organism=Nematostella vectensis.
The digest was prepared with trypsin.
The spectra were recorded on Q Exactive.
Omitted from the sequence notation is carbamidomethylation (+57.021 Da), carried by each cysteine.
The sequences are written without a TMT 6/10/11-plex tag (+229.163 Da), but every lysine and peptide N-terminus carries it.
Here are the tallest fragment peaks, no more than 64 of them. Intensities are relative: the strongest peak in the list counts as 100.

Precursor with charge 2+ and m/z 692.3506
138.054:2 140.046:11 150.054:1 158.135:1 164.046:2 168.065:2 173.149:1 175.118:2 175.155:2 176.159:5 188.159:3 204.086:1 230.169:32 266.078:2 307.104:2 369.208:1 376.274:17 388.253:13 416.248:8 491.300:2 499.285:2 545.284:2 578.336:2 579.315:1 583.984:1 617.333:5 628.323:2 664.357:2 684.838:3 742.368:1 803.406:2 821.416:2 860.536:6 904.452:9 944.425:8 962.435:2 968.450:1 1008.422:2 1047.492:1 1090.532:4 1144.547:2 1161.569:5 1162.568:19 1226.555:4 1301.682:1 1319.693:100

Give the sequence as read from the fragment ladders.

The precursor appears at m/z 692.3506 with charge 2+; its neutral mass is 1382.687 Da.

The y-ion series, read from the C-terminus, with a start of 19.018 (water plus a proton):
y1 376.274: +357.256 = K(+229.16)
y2 491.300: +115.026 = D
y3 578.336: +87.036 = S
y5 821.416: +243.080 = a gap that could be D + Q, or E + N
y6 968.450: +147.034 = M(+15.99)
Last y -> MH+ (whole peptide): 415.24 = W with the terminal +229.16

b ladder from the N-terminus, baseline proton = 1.007:
b1 416.248: +415.241 = W with the terminal +229.16
b(n) 1008.422: +592.174 = residues left unassigned
Gap between the last b ion and the whole peptide (MH+, less water): 357.26 = K(+229.16)

From these steps alone: WM(ox)<gap 243.080>SDK.

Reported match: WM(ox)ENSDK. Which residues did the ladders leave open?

243.080 Da is EN, whose residues add up to 243.086.
Its calculated mass is 1382.691 Da, and the precursor gives 1382.687.

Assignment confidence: 99%
Peak labels: whole tag 230.17; y1 376.27; a1 388.25; y6-CH4SO 904.45; b1 416.25; b6-CH4SO 944.43; y5 821.42; y3 578.34; b2-CH4SO 499.29; b3-CH4SO 628.32; y5-H2O 803.41; b6 1008.42; y2 491.30; y6 968.45; b4-CH4SO 742.37